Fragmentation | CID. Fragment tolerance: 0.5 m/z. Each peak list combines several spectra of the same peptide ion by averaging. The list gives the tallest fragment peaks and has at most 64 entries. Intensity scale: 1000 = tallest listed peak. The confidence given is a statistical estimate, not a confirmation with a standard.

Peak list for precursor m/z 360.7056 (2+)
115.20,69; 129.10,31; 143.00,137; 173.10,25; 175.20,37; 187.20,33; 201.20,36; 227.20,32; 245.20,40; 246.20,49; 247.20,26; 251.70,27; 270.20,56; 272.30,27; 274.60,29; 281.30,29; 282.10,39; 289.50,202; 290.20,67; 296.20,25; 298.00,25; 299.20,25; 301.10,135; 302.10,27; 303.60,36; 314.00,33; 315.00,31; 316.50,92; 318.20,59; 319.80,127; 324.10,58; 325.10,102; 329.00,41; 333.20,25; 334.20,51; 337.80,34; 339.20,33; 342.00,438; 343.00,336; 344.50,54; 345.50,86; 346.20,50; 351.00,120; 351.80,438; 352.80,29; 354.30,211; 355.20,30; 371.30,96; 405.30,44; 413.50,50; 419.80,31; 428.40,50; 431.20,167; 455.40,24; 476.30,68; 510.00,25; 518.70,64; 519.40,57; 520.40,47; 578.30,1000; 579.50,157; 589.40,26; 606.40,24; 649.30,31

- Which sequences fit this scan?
  AAFLNGK
Assignment confidence: very likely

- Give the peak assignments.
  318.20: y3 | 431.20: y4 | 578.30: y5 | 289.50: y5++ | 649.30: y6 | 325.10: y6++ | 143.00: b2 | 290.20: b3 | 129.10: y1-H2O | 301.10: y3-NH3 | 351.80: prec-H2O++

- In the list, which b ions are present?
  b2 and b3.

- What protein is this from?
  Translation initiation factor rli1 (rli1, O60102), residues 428 to 434.